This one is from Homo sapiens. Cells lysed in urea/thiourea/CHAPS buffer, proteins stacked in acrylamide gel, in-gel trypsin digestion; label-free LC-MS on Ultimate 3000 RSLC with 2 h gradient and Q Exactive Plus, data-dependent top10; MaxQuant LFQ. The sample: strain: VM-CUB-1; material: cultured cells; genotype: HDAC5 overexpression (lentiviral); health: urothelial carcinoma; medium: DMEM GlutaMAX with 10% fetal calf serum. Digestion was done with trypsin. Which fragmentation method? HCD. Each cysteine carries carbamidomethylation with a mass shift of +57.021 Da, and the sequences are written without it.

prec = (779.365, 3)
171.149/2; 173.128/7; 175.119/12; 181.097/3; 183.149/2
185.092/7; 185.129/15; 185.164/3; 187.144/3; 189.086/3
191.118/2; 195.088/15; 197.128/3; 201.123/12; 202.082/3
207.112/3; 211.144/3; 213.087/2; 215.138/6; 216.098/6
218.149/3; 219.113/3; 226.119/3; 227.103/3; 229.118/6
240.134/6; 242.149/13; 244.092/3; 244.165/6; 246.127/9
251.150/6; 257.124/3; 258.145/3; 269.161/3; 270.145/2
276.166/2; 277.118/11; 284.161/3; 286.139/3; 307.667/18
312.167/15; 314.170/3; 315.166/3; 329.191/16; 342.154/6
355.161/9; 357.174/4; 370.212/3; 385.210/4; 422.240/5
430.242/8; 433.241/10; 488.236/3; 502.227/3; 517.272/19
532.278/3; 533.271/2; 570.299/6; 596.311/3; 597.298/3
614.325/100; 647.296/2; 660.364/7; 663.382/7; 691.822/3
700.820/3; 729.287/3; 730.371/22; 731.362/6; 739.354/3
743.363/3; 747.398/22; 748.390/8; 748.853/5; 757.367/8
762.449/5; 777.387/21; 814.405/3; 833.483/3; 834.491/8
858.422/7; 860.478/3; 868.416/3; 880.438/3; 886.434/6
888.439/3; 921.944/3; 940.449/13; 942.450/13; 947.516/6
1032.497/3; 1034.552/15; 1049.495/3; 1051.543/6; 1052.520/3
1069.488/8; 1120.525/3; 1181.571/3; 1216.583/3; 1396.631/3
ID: (-17.03)-QKDFLDGVYAFEYYPSTPGR
Estimated probability: 99%
Competing matches: none
Modifications: cyclisation to pyroglutamate on the N-terminus | Calculated mass: 2335.0797 Da | Cleavages seen: 14 of 19 | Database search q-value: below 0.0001 | Source protein: Filamin-B (FLNB, O75369) | Residues: 503-522 | Neutral mass: 2335.073 Da | Order taken from the database: Q1-K2, L5-V8, P18-G19
Peaks accounted for: y1 at 175.12, y4-NH3²⁺ at 207.11, b2 at 240.13, LDG internal at 286.14, y6²⁺ at 307.67, y3-NH3 at 312.17, y3 at 329.19, b3 at 355.16, LDGV internal at 385.21, y4 at 430.24, b4 at 502.23, y5 at 517.27, y6-H2O at 596.31, b5-H2O at 597.30, y6 at 614.33, y7 at 777.39, b8-H2O at 868.42, b8 at 886.43, y8 at 940.45, b9 at 1049.50, y9 at 1069.49, b10 at 1120.53, b12 at 1396.63